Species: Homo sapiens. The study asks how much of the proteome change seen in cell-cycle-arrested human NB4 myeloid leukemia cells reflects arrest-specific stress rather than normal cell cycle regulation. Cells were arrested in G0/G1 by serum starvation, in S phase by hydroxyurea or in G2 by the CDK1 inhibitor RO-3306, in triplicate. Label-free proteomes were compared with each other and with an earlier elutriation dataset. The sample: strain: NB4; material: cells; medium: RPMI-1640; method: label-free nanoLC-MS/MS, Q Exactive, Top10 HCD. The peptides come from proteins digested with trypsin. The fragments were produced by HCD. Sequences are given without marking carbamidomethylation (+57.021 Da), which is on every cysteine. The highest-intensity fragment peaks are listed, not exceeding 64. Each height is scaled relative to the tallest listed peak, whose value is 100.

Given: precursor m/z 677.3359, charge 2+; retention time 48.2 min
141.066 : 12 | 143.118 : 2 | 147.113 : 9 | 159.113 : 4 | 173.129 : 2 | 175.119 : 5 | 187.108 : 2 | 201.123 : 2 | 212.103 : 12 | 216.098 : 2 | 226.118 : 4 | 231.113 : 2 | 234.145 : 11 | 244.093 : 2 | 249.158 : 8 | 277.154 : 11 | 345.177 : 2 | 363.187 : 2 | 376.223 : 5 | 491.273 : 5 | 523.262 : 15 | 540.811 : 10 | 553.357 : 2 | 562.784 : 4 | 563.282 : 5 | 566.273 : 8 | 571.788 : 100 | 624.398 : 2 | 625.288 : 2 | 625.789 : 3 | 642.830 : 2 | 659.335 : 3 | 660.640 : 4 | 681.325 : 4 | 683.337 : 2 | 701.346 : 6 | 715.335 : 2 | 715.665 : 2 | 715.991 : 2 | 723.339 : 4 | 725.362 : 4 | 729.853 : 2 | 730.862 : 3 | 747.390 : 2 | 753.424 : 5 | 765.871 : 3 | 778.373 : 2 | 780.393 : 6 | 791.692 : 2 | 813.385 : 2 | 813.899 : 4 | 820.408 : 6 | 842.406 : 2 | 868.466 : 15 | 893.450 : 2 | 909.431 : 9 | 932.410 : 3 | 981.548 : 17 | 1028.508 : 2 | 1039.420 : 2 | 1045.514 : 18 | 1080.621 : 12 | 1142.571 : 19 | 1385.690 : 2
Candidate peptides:
1. (carb)-PAPPQTEQVESK, 99%
Calculated monoisotopic mass: 1352.6572 Da | Measured neutral mass: 1352.657 Da | Residues the ladder does not order: P4-Q5, T6-V9
Annotated peaks:
141.066 : 12 (b1) | 143.118 : 2 (?) | 147.113 : 9 (y1) | 159.113 : 4 (?) | 173.129 : 2 (?) | 175.119 : 5 (?) | 187.108 : 2 (?) | 201.123 : 2 (?) | 212.103 : 12 (b2) | 216.098 : 2 (?) | 226.118 : 4 (internal-PQ) | 231.113 : 2 (?) | 234.145 : 11 (y2) | 244.093 : 2 (?) | 249.158 : 8 (?) | 277.154 : 11 (?) | 345.177 : 2 (y3-H2O) | 363.187 : 2 (y3) | 376.223 : 5 (?) | 491.273 : 5 (?) | 523.262 : 15 (y9^2) | 540.811 : 10 (?) | 553.357 : 2 (?) | 562.784 : 4 (y10-H2O^2) | 563.282 : 5 (y10-H2O^2+i) | 566.273 : 8 (?) | 571.788 : 100 (y10^2) | 624.398 : 2 (?) | 625.288 : 2 (?) | 625.789 : 3 (?) | 642.830 : 2 (?) | 659.335 : 3 (?) | 660.640 : 4 (?) | 681.325 : 4 (internal-PPQTEQ) | 683.337 : 2 (internal-PQTEQV) | 701.346 : 6 (y6-H2O) | 715.335 : 2 (?) | 715.665 : 2 (?) | 715.991 : 2 (?) | 723.339 : 4 (?) | 725.362 : 4 (?) | 729.853 : 2 (?) | 730.862 : 3 (?) | 747.390 : 2 (?) | 753.424 : 5 (?) | 765.871 : 3 (?) | 778.373 : 2 (?) | 780.393 : 6 (?) | 791.692 : 2 (?) | 813.385 : 2 (?) | 813.899 : 4 (?) | 820.408 : 6 (y7) | 842.406 : 2 (?) | 868.466 : 15 (?) | 893.450 : 2 (?) | 909.431 : 9 (?) | 932.410 : 3 (?) | 981.548 : 17 (?) | 1028.508 : 2 (?) | 1039.420 : 2 (?) | 1045.514 : 18 (y9) | 1080.621 : 12 (?) | 1142.571 : 19 (y10) | 1385.690 : 2 (?)